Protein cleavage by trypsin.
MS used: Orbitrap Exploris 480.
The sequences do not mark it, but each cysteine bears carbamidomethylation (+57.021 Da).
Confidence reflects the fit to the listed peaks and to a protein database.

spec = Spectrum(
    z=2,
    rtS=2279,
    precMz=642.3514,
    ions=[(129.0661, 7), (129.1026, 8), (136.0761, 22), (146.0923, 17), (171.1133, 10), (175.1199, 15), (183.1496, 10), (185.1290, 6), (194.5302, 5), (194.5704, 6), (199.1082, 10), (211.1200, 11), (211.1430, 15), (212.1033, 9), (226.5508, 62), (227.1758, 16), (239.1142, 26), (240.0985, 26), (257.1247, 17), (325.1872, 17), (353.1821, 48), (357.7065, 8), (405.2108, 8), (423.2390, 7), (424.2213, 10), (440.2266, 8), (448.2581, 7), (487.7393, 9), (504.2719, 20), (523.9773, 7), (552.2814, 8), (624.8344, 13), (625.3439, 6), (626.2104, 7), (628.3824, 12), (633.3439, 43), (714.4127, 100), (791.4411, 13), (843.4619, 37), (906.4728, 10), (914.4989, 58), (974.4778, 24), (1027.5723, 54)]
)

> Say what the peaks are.
714.4127 [y6]; 914.4989 [y8]; 1027.5723 [y9]; 353.1821 [b3-NH3]; 633.3439 [prec-H2O 2+]; 843.4619 [y7]; 239.1142 [b2-H2O]; 240.0985 [b2-NH3]; 504.2719 [y4]; 257.1247 [b2]; 211.1430 [internal-PI]; 175.1199 [y1]; 424.2213 [b4-NH3]; 183.1496 [internal-PI-CO]; 552.2814 [b5-H2O]; 405.2108 [y3]; 357.7065 [y6 2+]; 423.2390 [b4-H2O]; 185.1290 [internal-LA]

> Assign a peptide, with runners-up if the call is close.
QQLAEPIVTER
Estimated probability: 99%
Other contenders: none in contention

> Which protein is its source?
glycine--tRNA ligase (FOMPIDRAFT_1112855, S8EPC4, Fomitopsis schrenkii), residues 410 to 420.

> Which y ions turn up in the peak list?
y1, y3, y4, y6, y7, y8 and y9.

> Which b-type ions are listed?
b2.